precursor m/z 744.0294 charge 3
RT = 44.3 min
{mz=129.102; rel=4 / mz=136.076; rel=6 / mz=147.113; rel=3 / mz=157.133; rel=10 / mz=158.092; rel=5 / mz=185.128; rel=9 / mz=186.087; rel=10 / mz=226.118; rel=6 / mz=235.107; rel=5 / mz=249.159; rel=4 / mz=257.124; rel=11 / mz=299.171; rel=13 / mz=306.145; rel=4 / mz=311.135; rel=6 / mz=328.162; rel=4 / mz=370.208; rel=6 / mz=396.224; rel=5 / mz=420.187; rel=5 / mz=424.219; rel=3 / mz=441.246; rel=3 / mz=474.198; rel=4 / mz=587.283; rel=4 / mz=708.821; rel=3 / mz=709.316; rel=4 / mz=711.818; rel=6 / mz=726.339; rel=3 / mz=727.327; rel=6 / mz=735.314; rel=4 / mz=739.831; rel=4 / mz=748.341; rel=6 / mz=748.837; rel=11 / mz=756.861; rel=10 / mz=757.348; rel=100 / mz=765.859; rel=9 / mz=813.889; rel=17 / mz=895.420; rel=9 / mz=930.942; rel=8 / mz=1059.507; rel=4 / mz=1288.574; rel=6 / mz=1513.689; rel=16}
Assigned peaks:
  129.102 y1-H2O
  136.076 immonium Y
  147.113 y1
  157.133 a2
  158.092 AN-CO internal
  185.128 b2
  186.087 AN internal
  226.118 PQ internal
  235.107 AY internal
  257.124 QQ internal
  299.171 b3
  306.145 AAY internal
  328.162 ANAA internal
  370.208 b4
  420.187 NAAY internal
  424.219 b5-NH3
  441.246 b5
  587.283 b6-NH3
  708.821 y12++
  748.341 y13-H2O++
  748.837 y13-NH3++
  757.348 y13++
  813.889 y14++
  895.420 y15++
  930.942 y16++
  1059.507 y9
  1288.574 y11
  1513.689 y13
Top candidate: LANAAYIPQNDNTN(-nh3)KTDQQK
How sure: very weak, 20%
Next best: LANAAYIPQNDN(-nh3)TNKTDQQK [very weak, 20%]; LANAAYIPQNDNTNKTDQ(-nh3)QK [very weak, 10%]; LANAAYIPQNDNTNKTDQQ(-nh3)K [very weak, 10%]; something unlisted [weak, 40%]
Measured neutral mass: 2229.066 Da

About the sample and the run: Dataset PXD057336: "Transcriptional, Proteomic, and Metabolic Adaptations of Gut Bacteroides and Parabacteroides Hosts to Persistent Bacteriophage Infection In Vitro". Digestion enzyme: trypsin. Fragment spectra were generated by HCD and measured on Orbitrap Exploris 480.